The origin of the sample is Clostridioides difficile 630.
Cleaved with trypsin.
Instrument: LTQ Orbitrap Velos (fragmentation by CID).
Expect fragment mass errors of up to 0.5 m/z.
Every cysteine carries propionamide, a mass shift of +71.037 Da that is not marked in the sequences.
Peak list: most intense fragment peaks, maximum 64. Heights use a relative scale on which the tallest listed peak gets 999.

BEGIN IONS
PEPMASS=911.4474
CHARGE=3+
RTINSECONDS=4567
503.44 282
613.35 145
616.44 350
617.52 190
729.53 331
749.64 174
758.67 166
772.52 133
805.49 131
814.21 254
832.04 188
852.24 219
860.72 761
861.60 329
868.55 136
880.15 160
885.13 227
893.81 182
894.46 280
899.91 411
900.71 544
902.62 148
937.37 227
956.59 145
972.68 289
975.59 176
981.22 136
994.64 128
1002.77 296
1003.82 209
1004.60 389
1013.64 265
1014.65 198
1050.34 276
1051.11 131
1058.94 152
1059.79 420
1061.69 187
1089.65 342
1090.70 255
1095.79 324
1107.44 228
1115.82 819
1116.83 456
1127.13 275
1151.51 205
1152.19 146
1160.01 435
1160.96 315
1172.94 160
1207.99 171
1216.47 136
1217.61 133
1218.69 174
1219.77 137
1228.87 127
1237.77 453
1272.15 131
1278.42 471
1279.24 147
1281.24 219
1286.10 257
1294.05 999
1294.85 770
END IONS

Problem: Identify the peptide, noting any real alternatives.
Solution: ATEIEDLQLGKDNSENDMLLNEIK, confident

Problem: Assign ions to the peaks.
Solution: 503.44 = y4+, 616.44 = y5+, 729.53 = y6+, 975.59 = y8+, 1089.65 = y9+, 1218.69 = y10+, 832.04 = y14++, 981.22 = y17++, 1160.01 = y20++, 1216.47 = y21++, 772.52 = b7+, 1013.64 = b9+, 937.37 = b17++, 1002.77 = b18++, 1115.82 = b20++, 1172.94 = b21++, 1294.05 = b23++, 860.72 = y15++ or y7+, 1014.65 = b9+ isotope, 1090.70 = y9+ isotope, 1219.77 = y10+ isotope

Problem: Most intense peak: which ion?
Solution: The signal at m/z 1294.05 is annotated b23++: the first 23 residues (ATEIEDLQLGKDNSENDMLLNEI), charge 2+.